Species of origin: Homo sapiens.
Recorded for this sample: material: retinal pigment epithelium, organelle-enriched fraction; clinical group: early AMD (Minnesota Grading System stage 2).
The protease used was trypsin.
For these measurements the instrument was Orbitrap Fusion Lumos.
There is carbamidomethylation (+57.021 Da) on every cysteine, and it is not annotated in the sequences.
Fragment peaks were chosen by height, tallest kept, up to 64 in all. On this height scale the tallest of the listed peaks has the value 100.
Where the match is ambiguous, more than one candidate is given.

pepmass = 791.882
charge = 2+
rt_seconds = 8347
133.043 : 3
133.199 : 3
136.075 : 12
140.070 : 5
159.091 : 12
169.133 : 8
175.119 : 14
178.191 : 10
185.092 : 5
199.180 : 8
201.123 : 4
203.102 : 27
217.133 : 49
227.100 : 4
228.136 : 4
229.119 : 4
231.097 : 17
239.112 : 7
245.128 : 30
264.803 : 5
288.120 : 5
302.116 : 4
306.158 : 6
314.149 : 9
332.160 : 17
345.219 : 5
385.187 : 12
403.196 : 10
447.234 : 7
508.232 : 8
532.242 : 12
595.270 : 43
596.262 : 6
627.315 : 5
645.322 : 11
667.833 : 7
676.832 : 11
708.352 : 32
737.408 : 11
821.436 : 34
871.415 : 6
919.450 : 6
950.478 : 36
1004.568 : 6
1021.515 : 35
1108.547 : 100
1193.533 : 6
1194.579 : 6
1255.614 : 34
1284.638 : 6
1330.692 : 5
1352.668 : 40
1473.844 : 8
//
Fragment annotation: y1 = 175.119, internal-LS = 201.123, a2 = 203.102, internal-PF-CO = 217.133, b2 = 231.097, internal-PF = 245.128, internal-SAE = 288.120, y2 = 306.158, internal-PFS-H2O = 314.149, internal-PFS = 332.160, internal-PFSA = 403.196, y4 = 508.232, internal-PFSAE = 532.242, y5 = 595.270, internal-PFSAEL = 645.322, y12-H2O^2 = 667.833, y12^2 = 676.832, y6 = 708.352, y7 = 821.436, y8 = 950.478, y9 = 1021.515, y10 = 1108.547, y11 = 1255.614, y12 = 1352.668
Proposed peptide: TEPFSAELLSAMMR
How sure: firm
Modifications: none
Formula: C68H111N17O22S2
Calculated monoisotopic mass: 1581.7531 Da
Bond coverage: 11 of 13
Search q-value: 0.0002
Source protein: Guanine nucleotide-binding protein G(o) subunit alpha (GNAO1, P09471)
Protein's organism: Homo sapiens
Residues the ladder does not order: T1-E2, A11-M12